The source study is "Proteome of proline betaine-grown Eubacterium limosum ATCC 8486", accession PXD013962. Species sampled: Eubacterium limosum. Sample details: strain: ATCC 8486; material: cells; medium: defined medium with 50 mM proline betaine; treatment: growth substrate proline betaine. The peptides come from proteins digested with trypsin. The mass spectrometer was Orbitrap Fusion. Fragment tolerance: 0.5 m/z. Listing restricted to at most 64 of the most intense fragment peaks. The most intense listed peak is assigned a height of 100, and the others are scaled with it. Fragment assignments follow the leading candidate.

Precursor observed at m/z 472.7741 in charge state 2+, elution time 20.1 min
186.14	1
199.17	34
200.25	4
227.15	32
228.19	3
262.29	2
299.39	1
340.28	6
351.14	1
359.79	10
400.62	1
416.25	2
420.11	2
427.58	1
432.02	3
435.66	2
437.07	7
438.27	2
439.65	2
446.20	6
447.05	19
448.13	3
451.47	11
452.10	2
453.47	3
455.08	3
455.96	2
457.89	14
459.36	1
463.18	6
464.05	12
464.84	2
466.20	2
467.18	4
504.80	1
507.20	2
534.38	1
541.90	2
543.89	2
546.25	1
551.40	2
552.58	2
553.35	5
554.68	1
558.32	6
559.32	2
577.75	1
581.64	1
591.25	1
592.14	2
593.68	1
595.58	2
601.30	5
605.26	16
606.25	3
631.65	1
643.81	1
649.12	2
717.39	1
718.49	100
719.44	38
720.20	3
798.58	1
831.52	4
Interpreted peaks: a2 at 199.17 | b2 at 227.15 | b3 at 340.28 | y6++ at 359.79 | parent-H2O++ at 464.05 | y5 at 605.26 | y5 13C at 606.25 | y6 at 718.49 | y6 13C at 719.44 | y7 at 831.52
Match: LILQNTDK
Probability correct: 98%
Modifications: none | Molecular formula: C41H73N11O14 | Explained intensity: 61% | From protein: Amino acid-binding protein (B2M23_12540, A0AAC9QV75) | Organism: Eubacterium limosum